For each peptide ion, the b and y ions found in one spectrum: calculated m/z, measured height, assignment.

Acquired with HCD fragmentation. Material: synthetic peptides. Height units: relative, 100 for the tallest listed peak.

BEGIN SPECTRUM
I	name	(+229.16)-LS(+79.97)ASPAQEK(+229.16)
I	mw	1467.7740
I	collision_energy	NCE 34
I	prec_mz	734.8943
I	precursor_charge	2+
      m/z Abundance annotation
-----------------------------
 343.2543        67        b1
 376.2757        60        y1
 505.3183        27        y2
 510.2526        11        b2
 581.2897         3        b3
 633.3769        22        y3
 668.3218         8        b4
 704.4140        12        y4
 801.4668       100        y5
 836.4117         3        b6
 888.4988        33        y6
 959.5359        39        y7
1093.5128         4        b8
1126.5343        10        y8
END SPECTRUM

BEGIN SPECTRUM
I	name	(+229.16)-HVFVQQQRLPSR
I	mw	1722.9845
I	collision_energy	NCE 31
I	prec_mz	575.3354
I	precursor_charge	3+
      m/z Abundance annotation
-----------------------------
 175.1190        94        y1
 307.1866        31    b3(2+)
 356.7208        25    b4(2+)
 359.2037        38        y3
 367.2291        56        b1
 420.7501        25    b5(2+)
 466.2975        62        b2
 472.2878        31        y4
 484.7794        12    b6(2+)
 548.8087        12    b7(2+)
 556.3202        19    y9(2+)
 613.3660        62        b3
 626.8593        31    b8(2+)
 629.8544        38   y10(2+)
 679.3886       100   y11(2+)
 683.4012        31    b9(2+)
 712.4344        44        b4
 775.4437        75   b11(2+)
 840.4929        12        b5
END SPECTRUM

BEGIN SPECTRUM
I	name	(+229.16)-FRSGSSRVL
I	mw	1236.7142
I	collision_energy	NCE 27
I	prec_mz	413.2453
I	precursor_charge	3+
      m/z Abundance annotation
-----------------------------
 132.1019        63        y1
 231.1703        20        y2
 237.6554         7    y4(2+)
 267.1735       100    b2(2+)
 281.1714        17    y5(2+)
 310.6895        23    b3(2+)
 339.2003        10    b4(2+)
 353.1981         3    y7(2+)
 377.2386        30        b1
 382.7163        20    b5(2+)
 387.2714        13        y3
 426.2323        33    b6(2+)
 431.2487        13    y8(2+)
 474.3035        73        y4
 504.2828         7    b7(2+)
 561.3355        67        y5
 618.3569        73        y6
 705.3890        53        y7
END SPECTRUM

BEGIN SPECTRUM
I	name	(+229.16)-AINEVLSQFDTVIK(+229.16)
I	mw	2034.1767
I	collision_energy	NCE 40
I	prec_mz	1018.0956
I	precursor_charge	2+
      m/z Abundance annotation
-----------------------------
 301.2073        70        b1
 376.2757        64        y1
 414.2914        32        b2
 489.3598        40        y2
 528.3343        35        b3
 588.4282        14        y3
 657.3769       100        b4
 689.4759        32        y4
 756.4453        64        b5
 804.5028        10        y5
 869.5294        35        b6
 951.5712        10        y6
 956.5614        15        b7
1079.6299         5        y7
1084.6200         9        b8
1166.6619        11        y8
1231.6884         3        b9
1279.7460         7        y9
1346.7153        10       b10
1378.8143         2       y10
1447.7631         3       b11
1546.8314         1       b12
1621.8999         1       y12
1659.9155         1       b13
END SPECTRUM

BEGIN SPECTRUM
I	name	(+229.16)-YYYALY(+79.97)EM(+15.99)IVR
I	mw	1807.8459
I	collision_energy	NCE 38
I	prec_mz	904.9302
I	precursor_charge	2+
      m/z Abundance annotation
-----------------------------
 175.1190       100        y1
 274.1874        28        y2
 387.2714        18        y3
 393.2336        96        b1
 556.2969        55        b2
 719.3602        54        b3
 790.3973        68        b4
 903.4814        53        b5
1146.5110        15        b6
1275.5536        12        b7
1634.7415         4       b10
END SPECTRUM

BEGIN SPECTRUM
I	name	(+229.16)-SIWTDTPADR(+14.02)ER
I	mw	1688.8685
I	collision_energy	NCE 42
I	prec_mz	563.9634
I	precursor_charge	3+
      m/z Abundance annotation
-----------------------------
 175.1190        56        y1
 237.6428        71    y3(2+)
 295.1562         5    y4(2+)
 304.1616        13        y2
 317.2022        72        b1
 330.6748         3    y5(2+)
 379.2012        45    y6(2+)
 429.7250        96    y7(2+)
 430.2863       100        b2
 474.2783        12        y3
 487.2385         2    y8(2+)
 537.7623         3    y9(2+)
 616.3656        38        b3
 630.8020         7   y10(2+)
 660.3423         2        y5
 687.3441         3   y11(2+)
 717.4133        12        b4
 757.3951         6        y6
 758.3857         6   b11(2+)
 832.4402        54        b5
 858.4428         3        y7
 933.4879         4        b6
1074.5175         2        y9
1216.6047         2        b9
END SPECTRUM

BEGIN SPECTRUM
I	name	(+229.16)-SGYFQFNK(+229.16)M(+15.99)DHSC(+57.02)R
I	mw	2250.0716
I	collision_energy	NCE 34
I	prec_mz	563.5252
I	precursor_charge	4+
      m/z Abundance annotation
-----------------------------
 175.1190         8        y1
 280.1239        10    y4(2+)
 317.2022         2        b1
 335.1496         4        y2
 337.6374         3    y5(2+)
 374.2237        16        b2
 393.5251         2    y7(3+)
 411.1551         2    y6(2+)
 422.1816        15        y3
 431.5394         3    y8(3+)
 480.5622         7    y9(3+)
 523.2484         2   y10(3+)
 537.2870       100        b3
 572.2712         3   y11(3+)
 589.7841        10    y7(2+)
 610.6397         2   b11(3+)
 646.8055        22    y8(2+)
 674.2675         9        y5
 684.3555        39        b4
 692.9939         2   b13(3+)
 715.8953         4    b8(2+)
 720.3397        23    y9(2+)
 784.3690         6   y10(2+)
 812.4140        22        b5
 821.3029         3        y6
 846.9265         2   b10(2+)
 959.4824         2        b6
1073.5254         1        b7
END SPECTRUM

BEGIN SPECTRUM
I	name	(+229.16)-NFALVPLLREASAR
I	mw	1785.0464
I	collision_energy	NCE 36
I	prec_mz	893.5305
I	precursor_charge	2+
      m/z Abundance annotation
-----------------------------
 175.1190        57        y1
 246.1561         3        y2
 333.1881         5        y3
 344.2131        57        b1
 404.2252        31        y4
 491.2816        46        b2
 506.7986         6    y9(2+)
 533.2678        16        y5
 562.3187        76        b3
 627.4002         4    b9(2+)
 648.3933         7   y12(2+)
 675.4027       100        b4
 689.3689         8        y6
 721.9276         7   y13(2+)
 727.4401         6   b11(2+)
 770.9561        10   b12(2+)
 774.4711        89        b5
 802.4530         8        y7
 806.4746        19   b13(2+)
 871.5239         7        b6
 984.6080         9        b7
1012.5898        34        y9
1097.6920         5        b8
1111.6582        11       y10
1224.7423         9       y11
1253.7931         6        b9
1295.7794        11       y12
1382.8357        12       b10
1442.8478         4       y13
1611.9420        20       b13
END SPECTRUM

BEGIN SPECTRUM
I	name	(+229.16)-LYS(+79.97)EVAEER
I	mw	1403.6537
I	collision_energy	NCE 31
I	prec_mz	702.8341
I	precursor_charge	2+
      m/z Abundance annotation
-----------------------------
 175.1190        86        y1
 304.1616       100        y2
 343.2543        80        b1
 433.2041         7        y3
 504.2412        15        y4
 506.3176        21        b2
 603.3097        20        y5
 732.3522        11        y6
 802.3586         4        b4
END SPECTRUM

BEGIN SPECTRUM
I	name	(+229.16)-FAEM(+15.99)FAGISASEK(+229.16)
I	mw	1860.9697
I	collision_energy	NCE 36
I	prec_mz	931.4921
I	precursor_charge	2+
      m/z Abundance annotation
-----------------------------
 376.2757        69        y1
 377.2386        67        b1
 448.2757        53        b2
 505.3183        31        y2
 577.3184       100        b3
 592.3503        46        y3
 663.3875        40        y4
 724.3537        19        b4
 750.4195        94        y5
 863.5035        23        y6
 871.4221        16        b5
 920.5250        82        y7
 942.4592        11        b6
 991.5621        58        y8
 999.4807        15        b7
1112.5648        10        b8
1138.6306        42        y9
1199.5968         6        b9
1270.6339         3       b10
1285.6660         4       y10
1357.6660         2       b11
1414.7085         3       y11
1485.7456         4       y12
1486.7085         3       b12
END SPECTRUM

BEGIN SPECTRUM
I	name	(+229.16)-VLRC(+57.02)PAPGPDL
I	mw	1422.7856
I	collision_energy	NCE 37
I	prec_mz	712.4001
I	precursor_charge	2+
      m/z Abundance annotation
-----------------------------
 247.1288         4        y2
 329.2386        21        b1
 344.1816        37        y3
 401.2031        16        y4
 428.2572         5    b5(2+)
 442.3227         8        b2
 463.7758        32    b6(2+)
 498.2558        69        y5
 512.3022        14    b7(2+)
 540.8129        20    b8(2+)
 569.2930         3        y6
 589.3393         7    b9(2+)
 598.4238         6        b3
 646.8528       100   b10(2+)
 666.3457         4        y7
 758.4545         3        b4
 826.3763         2        y8
 855.5072         2        b5
 926.5443        24        b6
 982.4775         5        y9
1080.6185         6        b8
1095.5615         8       y10
END SPECTRUM

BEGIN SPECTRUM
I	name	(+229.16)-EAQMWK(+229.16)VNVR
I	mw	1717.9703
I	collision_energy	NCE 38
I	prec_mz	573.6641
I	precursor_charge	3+
      m/z Abundance annotation
-----------------------------
 175.1190       100        y1
 274.1874        13        y2
 359.2128        48        b1
 388.2303        13        y3
 422.7820         4    y5(2+)
 430.2499        26        b2
 487.2987        17        y4
 515.8216        13    y6(2+)
 558.3085        61        b3
 581.3419         9    y7(2+)
 616.8467        87    b6(2+)
 645.3712        13    y8(2+)
 666.3809        30    b7(2+)
 680.8897        43    y9(2+)
 689.3490        30        b4
 723.4024        52    b8(2+)
 772.9366        30    b9(2+)
 844.5566         4        y5
 875.4283         9        b5
1030.6359         4        y6
END SPECTRUM

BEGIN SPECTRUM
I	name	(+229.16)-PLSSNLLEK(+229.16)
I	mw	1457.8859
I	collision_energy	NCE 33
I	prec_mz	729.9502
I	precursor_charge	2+
      m/z Abundance annotation
-----------------------------
 327.2230         4        b1
 376.2757       100        y1
 440.3070        62        b2
 505.3183        46        y2
 527.3391        36        b3
 614.3711        19        b4
 618.4024        40        y3
 728.4140        40        b5
 841.4981        32        b6
 845.5294        17        y5
 932.5614        21        y6
 954.5822        23        b7
1019.5934        32        y7
1083.6248        25        b8
1132.6775         7        y8
END SPECTRUM

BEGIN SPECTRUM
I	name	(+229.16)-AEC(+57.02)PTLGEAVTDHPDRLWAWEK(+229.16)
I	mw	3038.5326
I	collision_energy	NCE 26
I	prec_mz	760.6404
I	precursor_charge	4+
      m/z Abundance annotation
-----------------------------
 376.2757        25        y1
 522.9508        25   y10(3+)
 651.6776        25   y14(3+)
 715.3931        75    y9(2+)
 751.3936        25   y17(3+)
 783.7214        25   b19(3+)
 783.9225        50   y10(2+)
 788.3810        25        b5
 841.4360        50   y11(2+)
 891.9599       100   y12(2+)
 941.4941        50   y13(2+)
 977.0126        50   y14(2+)
1070.0447        75   y16(2+)
END SPECTRUM